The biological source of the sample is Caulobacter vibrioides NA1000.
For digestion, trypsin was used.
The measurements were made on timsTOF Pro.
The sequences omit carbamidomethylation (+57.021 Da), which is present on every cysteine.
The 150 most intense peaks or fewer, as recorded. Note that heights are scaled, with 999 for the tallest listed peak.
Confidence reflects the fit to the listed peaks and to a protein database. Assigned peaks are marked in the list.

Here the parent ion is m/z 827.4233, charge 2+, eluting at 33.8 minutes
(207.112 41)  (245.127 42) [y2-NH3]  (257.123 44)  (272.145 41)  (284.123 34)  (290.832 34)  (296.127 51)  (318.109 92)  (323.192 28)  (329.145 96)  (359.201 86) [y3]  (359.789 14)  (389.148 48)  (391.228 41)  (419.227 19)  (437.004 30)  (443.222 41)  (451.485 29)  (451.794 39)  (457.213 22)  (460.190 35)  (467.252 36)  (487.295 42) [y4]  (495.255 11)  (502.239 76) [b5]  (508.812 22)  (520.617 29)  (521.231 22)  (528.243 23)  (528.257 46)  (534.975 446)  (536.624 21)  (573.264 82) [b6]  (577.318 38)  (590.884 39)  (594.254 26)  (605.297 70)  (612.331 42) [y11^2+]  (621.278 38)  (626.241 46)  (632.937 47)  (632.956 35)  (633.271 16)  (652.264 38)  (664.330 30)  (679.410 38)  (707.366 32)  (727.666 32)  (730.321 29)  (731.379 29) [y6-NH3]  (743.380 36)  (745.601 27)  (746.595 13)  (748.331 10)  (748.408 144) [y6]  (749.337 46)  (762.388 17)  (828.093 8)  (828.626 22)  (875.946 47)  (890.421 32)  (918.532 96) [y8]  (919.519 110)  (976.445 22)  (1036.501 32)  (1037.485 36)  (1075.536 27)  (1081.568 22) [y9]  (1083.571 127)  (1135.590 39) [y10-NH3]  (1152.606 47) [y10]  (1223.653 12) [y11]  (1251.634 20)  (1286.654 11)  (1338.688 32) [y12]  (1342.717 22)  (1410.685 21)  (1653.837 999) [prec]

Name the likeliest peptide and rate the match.
1. IMADAAYGIFNKPSR - confident

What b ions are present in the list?
b5 and b6.